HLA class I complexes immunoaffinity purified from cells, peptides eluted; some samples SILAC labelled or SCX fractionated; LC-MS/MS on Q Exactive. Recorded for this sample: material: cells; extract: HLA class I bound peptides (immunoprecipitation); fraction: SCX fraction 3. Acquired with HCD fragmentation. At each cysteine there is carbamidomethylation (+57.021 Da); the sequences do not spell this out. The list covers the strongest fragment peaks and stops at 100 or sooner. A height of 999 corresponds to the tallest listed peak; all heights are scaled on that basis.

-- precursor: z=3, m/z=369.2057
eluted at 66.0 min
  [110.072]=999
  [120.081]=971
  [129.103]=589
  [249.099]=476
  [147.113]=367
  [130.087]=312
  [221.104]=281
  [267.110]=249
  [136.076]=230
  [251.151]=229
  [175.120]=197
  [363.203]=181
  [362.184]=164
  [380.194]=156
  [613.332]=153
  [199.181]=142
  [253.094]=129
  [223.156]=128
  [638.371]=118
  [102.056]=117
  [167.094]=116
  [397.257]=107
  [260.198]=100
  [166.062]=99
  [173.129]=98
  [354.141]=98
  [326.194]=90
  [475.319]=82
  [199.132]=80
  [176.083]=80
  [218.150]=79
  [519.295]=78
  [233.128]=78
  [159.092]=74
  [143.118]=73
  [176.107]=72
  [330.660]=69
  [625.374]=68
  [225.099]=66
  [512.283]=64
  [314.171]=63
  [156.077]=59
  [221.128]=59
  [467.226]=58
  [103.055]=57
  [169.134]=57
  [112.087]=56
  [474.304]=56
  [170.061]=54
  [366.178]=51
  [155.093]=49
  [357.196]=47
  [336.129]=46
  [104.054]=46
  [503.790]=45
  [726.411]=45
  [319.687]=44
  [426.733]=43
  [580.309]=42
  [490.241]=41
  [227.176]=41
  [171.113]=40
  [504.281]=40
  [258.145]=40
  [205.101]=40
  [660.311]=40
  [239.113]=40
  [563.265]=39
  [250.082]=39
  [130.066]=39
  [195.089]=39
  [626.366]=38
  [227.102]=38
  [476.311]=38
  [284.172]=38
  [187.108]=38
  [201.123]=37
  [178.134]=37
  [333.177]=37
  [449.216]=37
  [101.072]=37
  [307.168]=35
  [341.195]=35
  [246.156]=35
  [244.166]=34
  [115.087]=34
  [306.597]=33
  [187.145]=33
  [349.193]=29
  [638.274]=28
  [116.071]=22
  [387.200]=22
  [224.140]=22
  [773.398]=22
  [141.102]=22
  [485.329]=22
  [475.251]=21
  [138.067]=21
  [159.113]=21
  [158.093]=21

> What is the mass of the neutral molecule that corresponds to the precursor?
1104.595 Da, from (m/z − 1.00728) × 3.

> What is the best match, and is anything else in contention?
EHLLTN(deam)HLK
How sure: high, 99%
Lower-ranked matches: none found

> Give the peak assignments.
y1 at 147.113, y2 at 260.198, y3 at 397.257, y3^2 at 199.132, y4 at 512.283, y5 at 613.332, y5^2 at 307.168, y6 at 726.411, y8^3 at 326.194, b2 at 267.110, b3 at 380.194, y1-18 at 129.103, y1-17 at 130.087, b2-18 at 249.099, b3-18 at 362.184, a1 at 102.056, a2 at 239.113, precursor-18^3 at 363.203, int(TN(deam)H-18) at 336.129, int(TN(deam)H) at 354.141, int(N(deam)HL) at 366.178, int(LTN(deam)H) at 467.226, Imm-H at 110.072